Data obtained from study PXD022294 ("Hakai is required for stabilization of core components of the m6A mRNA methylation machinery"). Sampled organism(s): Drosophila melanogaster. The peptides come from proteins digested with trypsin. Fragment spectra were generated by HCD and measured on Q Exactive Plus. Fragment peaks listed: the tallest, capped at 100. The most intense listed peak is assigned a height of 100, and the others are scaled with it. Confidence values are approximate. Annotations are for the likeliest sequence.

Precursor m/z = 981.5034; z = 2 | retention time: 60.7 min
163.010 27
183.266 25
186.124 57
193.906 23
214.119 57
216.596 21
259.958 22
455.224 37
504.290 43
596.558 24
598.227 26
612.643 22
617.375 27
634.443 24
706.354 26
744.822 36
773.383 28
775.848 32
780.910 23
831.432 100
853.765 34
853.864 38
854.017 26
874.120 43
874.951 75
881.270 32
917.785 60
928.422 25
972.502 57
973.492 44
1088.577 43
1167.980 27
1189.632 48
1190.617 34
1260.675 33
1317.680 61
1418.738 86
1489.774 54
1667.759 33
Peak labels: 186.12 = a2+, 214.12 = b2+, 455.22 = b5-H2O+, 504.29 = y4+, 617.38 = y5+, 773.38 = b9+, 780.91 = y16++, 831.43 = y17++, 874.95 = y18++, 972.50 = p-H2O++, 1088.58 = y10+, 1189.63 = y11+, 1260.68 = y12+, 1317.68 = y13+, 1418.74 = y14+, 1489.77 = y15+
Suggested sequence: NVSTAATGATGNNSVISNRK
Posterior probability: 99%
Next best: none close
Modifications: none
Calculated mass: 1960.9926 Da
Backbone bonds with an ion: 11 of 19
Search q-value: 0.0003
From protein: E3 ubiquitin-protein ligase hyd (hyd, P51592)
Species: Drosophila melanogaster
Precursor neutral mass: 1960.992 Da